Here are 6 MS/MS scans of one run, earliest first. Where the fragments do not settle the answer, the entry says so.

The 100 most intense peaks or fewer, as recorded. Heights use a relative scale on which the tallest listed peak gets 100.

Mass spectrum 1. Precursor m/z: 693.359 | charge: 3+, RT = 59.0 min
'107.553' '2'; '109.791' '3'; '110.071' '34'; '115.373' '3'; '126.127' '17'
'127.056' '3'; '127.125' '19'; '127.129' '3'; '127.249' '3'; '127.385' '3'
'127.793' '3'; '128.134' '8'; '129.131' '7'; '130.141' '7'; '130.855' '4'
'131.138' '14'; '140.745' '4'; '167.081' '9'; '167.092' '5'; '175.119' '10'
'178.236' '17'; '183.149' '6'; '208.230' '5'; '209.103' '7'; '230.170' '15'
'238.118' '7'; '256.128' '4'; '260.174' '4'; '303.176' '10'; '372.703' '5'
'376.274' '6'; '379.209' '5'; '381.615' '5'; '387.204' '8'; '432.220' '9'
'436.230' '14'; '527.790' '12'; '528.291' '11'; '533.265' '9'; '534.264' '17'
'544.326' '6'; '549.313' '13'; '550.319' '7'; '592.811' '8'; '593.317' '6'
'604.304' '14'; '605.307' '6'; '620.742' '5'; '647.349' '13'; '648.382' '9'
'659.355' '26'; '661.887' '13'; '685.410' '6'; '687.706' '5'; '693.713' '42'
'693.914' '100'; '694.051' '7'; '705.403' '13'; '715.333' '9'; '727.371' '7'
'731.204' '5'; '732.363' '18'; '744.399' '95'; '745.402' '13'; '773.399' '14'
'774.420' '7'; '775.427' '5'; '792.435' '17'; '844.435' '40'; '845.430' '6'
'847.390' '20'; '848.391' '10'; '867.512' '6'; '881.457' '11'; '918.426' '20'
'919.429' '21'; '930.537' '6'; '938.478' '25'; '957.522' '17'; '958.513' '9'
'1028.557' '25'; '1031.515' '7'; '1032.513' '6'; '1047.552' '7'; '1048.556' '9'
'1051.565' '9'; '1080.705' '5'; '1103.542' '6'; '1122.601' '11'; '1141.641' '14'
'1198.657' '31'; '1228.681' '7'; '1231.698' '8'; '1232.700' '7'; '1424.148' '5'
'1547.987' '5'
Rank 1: HANLLVGSPSALADQATEQR, very strong
Peak identities:
immonium H 110.071
reporter 126.127
reporter 127.125
reporter 127.129
reporter 128.134
reporter 129.131
reporter 130.141
reporter 131.138
y1 175.119
b2 209.103
int. PSA-H2O 238.118
int. PSA 256.128
y2 303.176
y3 432.220
b4 436.230
y4 533.265
b5 549.313
b5 13C 550.319
y5 604.304
y5 13C 605.307
b6 648.382
b7 705.403
y6-NH3 715.333
y6 732.363
b16++ 773.399
b8-H2O 774.420
b8-H2O 13C 775.427
b8 792.435
y7 847.390
y7 13C 848.391
y8 918.426
y8 13C 919.429
b10-H2O 958.513
y9 1031.515
y9 13C 1032.513
b11 1047.552
b11 13C 1048.556

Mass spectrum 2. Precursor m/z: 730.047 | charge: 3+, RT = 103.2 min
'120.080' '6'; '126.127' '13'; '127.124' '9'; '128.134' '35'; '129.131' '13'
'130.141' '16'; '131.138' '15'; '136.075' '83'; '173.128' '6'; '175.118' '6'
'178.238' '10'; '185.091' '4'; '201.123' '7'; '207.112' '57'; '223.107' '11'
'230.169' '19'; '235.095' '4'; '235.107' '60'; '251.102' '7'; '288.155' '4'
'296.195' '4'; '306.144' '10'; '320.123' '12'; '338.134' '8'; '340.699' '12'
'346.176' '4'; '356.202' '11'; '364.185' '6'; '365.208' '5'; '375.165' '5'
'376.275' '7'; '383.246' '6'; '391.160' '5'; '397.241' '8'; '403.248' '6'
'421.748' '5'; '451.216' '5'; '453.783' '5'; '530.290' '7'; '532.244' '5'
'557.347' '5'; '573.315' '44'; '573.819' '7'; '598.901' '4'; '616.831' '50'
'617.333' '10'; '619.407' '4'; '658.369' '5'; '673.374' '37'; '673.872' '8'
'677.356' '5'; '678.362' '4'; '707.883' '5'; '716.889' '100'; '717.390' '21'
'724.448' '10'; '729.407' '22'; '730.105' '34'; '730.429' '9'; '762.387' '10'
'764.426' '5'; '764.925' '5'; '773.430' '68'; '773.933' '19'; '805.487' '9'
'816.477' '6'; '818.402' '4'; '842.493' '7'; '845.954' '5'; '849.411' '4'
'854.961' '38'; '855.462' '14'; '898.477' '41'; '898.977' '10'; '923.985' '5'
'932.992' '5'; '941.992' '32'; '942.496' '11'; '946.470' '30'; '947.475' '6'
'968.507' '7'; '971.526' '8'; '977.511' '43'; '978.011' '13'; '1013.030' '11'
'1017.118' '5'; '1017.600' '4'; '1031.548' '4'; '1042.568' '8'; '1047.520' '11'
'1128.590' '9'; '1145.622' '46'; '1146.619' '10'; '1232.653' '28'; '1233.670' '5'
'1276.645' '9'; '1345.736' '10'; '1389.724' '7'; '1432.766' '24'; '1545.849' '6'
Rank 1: YAASSYLSLSPNEWK[+229.1629]SR, very strong
Peak identities:
reporter 126.127
reporter 127.124
reporter 128.134
reporter 129.131
reporter 130.141
reporter 131.138
immonium Y 136.075
int. LS-CO 173.128
y1 175.118
int. SP 185.091
int. LS 201.123
a2 207.112
int. SY-CO 223.107
intact tag 230.169
b2 235.107
int. SY 251.102
int. SLS 288.155
b3 306.144
int. SSY-H2O 320.123
int. SSY 338.134
int. SYL-H2O 346.176
int. SYL 364.185
b4-H2O 375.165
y4++ 403.248
int. SSYL 451.216
y7++ 573.315
y7++ 13C 573.819
y8++ 616.831
y8++ 13C 617.333
y3 619.407
y9++ 673.374
y9++ 13C 673.872
y10-H2O++ 707.883
y10++ 716.889
y10++ 13C 717.390
y11-H2O++ 764.426
y11-H2O++ 13C 764.925
y11++ 773.430
y11++ 13C 773.933
y4 805.487
y12-H2O++ 845.954
y12++ 854.961
y12++ 13C 855.462
y13++ 898.477
y13++ 13C 898.977
y14-H2O++ 932.992
y14++ 941.992
y14++ 13C 942.496
y15-H2O++ 968.507
y15++ 977.511
y15++ 13C 978.011
y16++ 1013.030
y6-NH3 1031.548
y7-NH3 1128.590
y7 1145.622
y7 13C 1146.619
y8 1232.653
y9 1345.736
y10 1432.766
y11 1545.849

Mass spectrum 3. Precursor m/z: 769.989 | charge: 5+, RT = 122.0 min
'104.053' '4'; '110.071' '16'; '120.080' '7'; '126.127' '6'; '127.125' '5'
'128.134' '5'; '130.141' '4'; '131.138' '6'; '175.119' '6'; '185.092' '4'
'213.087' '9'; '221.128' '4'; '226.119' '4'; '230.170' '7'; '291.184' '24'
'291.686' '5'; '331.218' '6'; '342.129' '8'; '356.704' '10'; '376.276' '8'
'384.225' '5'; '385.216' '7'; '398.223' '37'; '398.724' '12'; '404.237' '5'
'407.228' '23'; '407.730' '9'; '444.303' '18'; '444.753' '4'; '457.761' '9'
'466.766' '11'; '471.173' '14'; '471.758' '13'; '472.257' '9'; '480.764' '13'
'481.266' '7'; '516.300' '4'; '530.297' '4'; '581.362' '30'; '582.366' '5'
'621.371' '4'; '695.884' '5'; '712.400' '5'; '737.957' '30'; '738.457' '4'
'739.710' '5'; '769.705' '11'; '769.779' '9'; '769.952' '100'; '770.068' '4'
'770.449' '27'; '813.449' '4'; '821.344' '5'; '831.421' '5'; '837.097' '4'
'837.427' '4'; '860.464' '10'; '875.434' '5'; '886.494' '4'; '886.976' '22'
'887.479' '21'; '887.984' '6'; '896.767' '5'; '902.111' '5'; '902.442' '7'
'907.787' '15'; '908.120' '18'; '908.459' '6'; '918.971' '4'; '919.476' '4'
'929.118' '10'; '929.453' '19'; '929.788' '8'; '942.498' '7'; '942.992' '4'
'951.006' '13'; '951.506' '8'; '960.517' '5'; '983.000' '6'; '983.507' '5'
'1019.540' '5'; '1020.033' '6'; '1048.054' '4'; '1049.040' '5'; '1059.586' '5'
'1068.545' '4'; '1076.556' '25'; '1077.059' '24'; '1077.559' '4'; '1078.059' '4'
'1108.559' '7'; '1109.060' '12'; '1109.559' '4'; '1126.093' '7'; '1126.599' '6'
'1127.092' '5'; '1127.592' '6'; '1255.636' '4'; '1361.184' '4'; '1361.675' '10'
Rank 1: [+229.1629]-TIHMTFVPDEEVGGHQGM[+15.9949]ELFVQRPEFQALR picked at isotope +2, very strong
Peak identities:
immonium M 104.053
immonium H 110.071
immonium F 120.080
reporter 126.127
reporter 127.125
reporter 128.134
reporter 130.141
reporter 131.138
y1 175.119
int. PD-CO 185.092
int. PD 213.087
intact tag 230.170
b3++ 291.184
b3++ 13C 291.686
b1 331.218
int. PDE 342.129
b4++ 356.704
b5-H2O++ 398.223
b5-H2O++ 13C 398.724
b5++ 407.228
b5++ 13C 407.730
b2 444.303
int. PDEE 471.173
b6-H2O++ 471.758
b6-H2O++ 13C 472.257
b6++ 480.764
b6++ 13C 481.266
b7++ 530.297
b3 581.362
b3 13C 582.366
y11++ 695.884
b4 712.400
b5 813.449
y7 860.464
y15-CH4SO++ 886.976
y15-CH4SO++ 13C 887.479
y15-CH4SO++ 13C2 887.984
y23+++ 896.767
y15++ 918.971
y15++ 13C 919.476
y24+++ 929.118
y24+++ 13C 929.453
y24+++ 13C2 929.788
y16-CH4SO++ 951.006
y16-CH4SO++ 13C 951.506
b6 960.517
y16++ 983.000
y16++ 13C 983.507
b7 1059.586
y19-CH4SO++ 1076.556
y19-CH4SO++ 13C 1077.059
y19-CH4SO++ 13C2 1077.559
y19-CH4SO++ 13C3 1078.059
y19++ 1108.559
y19++ 13C 1109.060
y19++ 13C2 1109.559

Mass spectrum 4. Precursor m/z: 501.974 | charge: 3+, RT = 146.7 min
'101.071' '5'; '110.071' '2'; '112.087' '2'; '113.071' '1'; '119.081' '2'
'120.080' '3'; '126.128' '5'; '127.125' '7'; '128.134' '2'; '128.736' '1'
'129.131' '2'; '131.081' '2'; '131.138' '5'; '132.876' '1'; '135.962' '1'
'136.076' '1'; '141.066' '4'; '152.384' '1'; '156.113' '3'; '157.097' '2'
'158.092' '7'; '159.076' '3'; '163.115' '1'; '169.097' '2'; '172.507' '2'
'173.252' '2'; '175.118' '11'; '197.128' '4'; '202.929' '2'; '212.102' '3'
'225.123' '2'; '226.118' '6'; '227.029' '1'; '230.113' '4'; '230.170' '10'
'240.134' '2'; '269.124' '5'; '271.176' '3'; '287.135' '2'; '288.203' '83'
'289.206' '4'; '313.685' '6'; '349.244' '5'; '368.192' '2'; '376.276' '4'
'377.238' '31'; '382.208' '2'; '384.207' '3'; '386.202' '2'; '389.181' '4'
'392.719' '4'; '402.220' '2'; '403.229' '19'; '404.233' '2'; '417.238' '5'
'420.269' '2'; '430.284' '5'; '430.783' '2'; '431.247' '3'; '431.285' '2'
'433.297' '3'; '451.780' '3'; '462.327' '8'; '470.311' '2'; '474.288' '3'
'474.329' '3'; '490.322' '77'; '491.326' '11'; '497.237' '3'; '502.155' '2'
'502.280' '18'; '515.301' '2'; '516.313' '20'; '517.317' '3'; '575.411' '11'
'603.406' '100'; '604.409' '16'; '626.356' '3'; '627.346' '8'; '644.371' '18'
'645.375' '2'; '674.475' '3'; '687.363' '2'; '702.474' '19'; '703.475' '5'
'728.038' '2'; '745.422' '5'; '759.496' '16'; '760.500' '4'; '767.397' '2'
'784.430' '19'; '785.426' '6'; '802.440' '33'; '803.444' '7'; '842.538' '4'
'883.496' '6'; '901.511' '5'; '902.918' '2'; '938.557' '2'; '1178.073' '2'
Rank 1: [+229.1629]-FLLVGTQIDLR, very strong
Peak identities:
immonium Q 101.071
immonium R-NH3 112.087
immonium F 120.080
reporter 126.128
reporter 127.125
reporter 128.134
reporter 129.131
int. GT-CO 131.081
reporter 131.138
int. GT-H2O 141.066
int. VG 157.097
y1-NH3 158.092
int. GT 159.076
y1 175.118
int. TQ-H2O 212.102
int. TQ 230.113
intact tag 230.170
int. GTQ-H2O 269.124
y2-NH3 271.176
int. GTQ 287.135
y2 288.203
y2 13C 289.206
y5-H2O++ 313.685
a1 349.244
b1 377.238
y3-NH3 386.202
y7-H2O++ 392.719
y3 403.229
y3 13C 404.233
a2 462.327
b2 490.322
b2 13C 491.326
y4 516.313
y4 13C 517.317
a3 575.411
b3 603.406
b3 13C 604.409
y5-H2O 626.356
y5-NH3 627.346
y5 644.371
y5 13C 645.375
a4 674.475
b4 702.474
b4 13C 703.475
y6 745.422
b5 759.496
b5 13C 760.500
y7-H2O 784.430
y7 802.440
y7 13C 803.444
b6-H2O 842.538
y8-H2O 883.496
y8 901.511

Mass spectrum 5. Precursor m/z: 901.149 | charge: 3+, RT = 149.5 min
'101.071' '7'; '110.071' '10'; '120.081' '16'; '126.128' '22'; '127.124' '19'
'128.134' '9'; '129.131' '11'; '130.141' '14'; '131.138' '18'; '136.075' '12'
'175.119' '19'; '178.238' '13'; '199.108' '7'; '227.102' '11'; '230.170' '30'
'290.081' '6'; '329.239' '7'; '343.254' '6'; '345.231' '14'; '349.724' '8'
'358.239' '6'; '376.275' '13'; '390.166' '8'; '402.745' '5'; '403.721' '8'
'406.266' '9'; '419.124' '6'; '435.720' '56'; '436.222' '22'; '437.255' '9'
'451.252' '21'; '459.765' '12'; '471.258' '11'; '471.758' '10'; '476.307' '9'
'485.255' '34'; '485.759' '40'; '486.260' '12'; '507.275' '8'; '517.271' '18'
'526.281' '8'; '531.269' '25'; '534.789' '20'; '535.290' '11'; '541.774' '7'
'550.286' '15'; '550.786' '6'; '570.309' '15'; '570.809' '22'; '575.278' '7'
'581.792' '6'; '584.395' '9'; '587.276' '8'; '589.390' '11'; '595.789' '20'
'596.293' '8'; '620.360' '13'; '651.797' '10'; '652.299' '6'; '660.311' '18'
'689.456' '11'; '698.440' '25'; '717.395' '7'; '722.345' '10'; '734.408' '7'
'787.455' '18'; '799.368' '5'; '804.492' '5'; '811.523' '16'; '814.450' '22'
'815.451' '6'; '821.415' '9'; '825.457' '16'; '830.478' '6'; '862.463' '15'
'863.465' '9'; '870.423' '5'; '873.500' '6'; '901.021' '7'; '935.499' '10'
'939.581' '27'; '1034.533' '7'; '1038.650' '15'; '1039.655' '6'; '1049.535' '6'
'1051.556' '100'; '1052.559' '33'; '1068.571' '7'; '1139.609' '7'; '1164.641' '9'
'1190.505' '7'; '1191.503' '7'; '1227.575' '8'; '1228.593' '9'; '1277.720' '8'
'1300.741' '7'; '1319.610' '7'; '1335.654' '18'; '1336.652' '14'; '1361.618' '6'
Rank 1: [+229.1629]-GHM[+15.9949]LADVVAIIGTQDIVFGEVDR picked at isotope +1, very strong
Peak identities:
immonium Q 101.071
immonium H 110.071
immonium F 120.081
reporter 126.128
reporter 127.124
reporter 128.134
reporter 129.131
reporter 130.141
reporter 131.138
y1 175.119
intact tag 230.170
b6++ 435.720
b6++ 13C 436.222
b7++ 485.255
b7++ 13C 485.759
b7++ 13C2 486.260
b8++ 534.789
b8++ 13C 535.290
b9++ 570.309
b9++ 13C 570.809
y5 575.278
y6 722.345
y7 821.415
y9 1049.535
b8 1068.571
b9 1139.609
y12 1335.654
y12 13C 1336.652

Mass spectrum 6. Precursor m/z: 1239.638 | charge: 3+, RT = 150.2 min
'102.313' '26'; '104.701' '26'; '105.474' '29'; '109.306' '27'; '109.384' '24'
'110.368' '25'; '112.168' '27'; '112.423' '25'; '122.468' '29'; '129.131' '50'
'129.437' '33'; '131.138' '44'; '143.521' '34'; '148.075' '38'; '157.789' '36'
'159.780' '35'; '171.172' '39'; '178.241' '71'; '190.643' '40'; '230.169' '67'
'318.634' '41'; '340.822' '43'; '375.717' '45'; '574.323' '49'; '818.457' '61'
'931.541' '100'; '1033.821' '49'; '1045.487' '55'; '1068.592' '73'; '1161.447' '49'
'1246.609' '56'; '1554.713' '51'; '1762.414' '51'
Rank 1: [+229.1629]-AAMANLC[+57.0215]IGDVITAIDGENTSSLTHLEAQNK[+229.1629] picked at isotope +1, weak
Peak identities:
reporter 129.131
reporter 131.138
intact tag 230.169
b4 574.323
y5 818.457
y6 931.541
y7 1068.592
b10 1246.609

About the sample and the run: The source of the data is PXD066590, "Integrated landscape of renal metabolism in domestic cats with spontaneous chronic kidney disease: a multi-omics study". Sample from Felis catus. Tissue bead-beaten in RIPA, spiked with beta-lactoglobulin, reduced, alkylated, acetone precipitated, trypsin/Lys-C digested, TMT 6-plex labelled, pooled, RP and SCX cleaned; nanoLC-MS/MS on Orbitrap Fusion Lumos, three injections per TMT set. The sample: material: kidney medulla. Digested with trypsin. Run on Orbitrap Fusion Lumos.